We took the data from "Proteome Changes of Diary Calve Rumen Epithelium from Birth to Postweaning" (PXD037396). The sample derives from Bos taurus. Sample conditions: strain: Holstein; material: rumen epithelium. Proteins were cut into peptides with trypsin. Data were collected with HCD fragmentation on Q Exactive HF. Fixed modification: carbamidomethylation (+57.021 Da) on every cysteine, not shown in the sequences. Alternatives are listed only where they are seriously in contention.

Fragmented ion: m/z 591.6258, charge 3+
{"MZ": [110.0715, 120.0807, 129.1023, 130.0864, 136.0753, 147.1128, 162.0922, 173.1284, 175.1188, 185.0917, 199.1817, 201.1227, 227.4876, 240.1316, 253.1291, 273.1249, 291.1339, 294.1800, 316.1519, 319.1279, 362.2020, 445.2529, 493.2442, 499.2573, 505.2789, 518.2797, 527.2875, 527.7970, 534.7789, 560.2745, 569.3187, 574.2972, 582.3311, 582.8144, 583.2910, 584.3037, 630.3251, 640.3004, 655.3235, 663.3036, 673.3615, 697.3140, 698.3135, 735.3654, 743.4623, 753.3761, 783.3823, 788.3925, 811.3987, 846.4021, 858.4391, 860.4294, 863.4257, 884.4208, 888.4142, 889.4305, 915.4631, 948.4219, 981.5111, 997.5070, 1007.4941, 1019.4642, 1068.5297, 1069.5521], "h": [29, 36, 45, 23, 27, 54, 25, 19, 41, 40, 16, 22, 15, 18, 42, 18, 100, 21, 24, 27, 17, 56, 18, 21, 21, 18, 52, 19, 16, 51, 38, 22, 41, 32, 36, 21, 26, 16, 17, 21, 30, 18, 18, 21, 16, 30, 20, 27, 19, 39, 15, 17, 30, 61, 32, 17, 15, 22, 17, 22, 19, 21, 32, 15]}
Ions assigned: 175.1188 is y1, 445.2529 is y5, 560.2745 is y6, 673.3615 is y7, 788.3925 is y8, 948.4219 is y9, 1019.4642 is y10, 584.3037 is b7
Top hit: LAAEGAAVAACDLDGAAAR
Estimated probability: 0.90
Formula: C72H121N23O27S
Precursor error: +1.8 ppm
Intensity explained: 15%
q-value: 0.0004
From protein: (3R)-3-hydroxyacyl-CoA dehydrogenase (HSD17B8, A0AAF6DLJ3)
Species: Bos taurus
Precursor neutral mass: 1771.856 Da
Order not fixed by the main ion series: L1-A7, V8-A9, G15-A18